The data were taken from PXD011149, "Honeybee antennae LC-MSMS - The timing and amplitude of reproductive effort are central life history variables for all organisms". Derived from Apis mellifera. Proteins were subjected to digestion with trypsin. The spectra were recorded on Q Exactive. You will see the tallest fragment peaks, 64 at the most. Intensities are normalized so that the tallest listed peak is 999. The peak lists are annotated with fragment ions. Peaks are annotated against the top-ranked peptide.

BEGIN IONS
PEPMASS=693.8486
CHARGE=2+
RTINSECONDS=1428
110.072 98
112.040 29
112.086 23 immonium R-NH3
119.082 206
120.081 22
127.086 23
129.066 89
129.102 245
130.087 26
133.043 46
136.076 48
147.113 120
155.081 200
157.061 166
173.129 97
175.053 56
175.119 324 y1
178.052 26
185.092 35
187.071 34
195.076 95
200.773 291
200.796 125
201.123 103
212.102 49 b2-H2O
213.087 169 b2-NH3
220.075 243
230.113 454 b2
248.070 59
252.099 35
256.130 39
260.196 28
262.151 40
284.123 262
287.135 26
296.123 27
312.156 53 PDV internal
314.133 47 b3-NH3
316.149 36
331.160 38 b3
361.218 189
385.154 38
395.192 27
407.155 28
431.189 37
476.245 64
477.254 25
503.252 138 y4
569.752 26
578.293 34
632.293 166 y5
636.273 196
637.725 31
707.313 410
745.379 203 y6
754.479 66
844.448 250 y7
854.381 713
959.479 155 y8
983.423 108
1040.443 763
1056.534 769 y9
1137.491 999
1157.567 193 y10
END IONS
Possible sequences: {"TQTPDVIENVDR": "near certain, 99%"}
Elemental formula: C57H95N17O23; Monoisotopic mass: 1385.6787 Da; Precursor error: +2.9 ppm; Bonds covered: 8 of 11; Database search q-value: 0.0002; Protein: Uncharacterized protein LOC413936 isoform X1 (LOC413936, A0A7M7L6D3); Organism: Apis mellifera; Neutral mass: 1385.683 Da; Order taken from the database: T1-Q2, N9-D11
Looks chimeric with: C(cam)SPGEFAC(cam)DVSR, charge 2, m/z 692.79; its peaks: b2 248.070, y2 262.151, y3 361.218, y4 476.245, y5 636.273, y6 707.313, y7 854.381, y8 983.423, y9 1040.443, y10 1137.491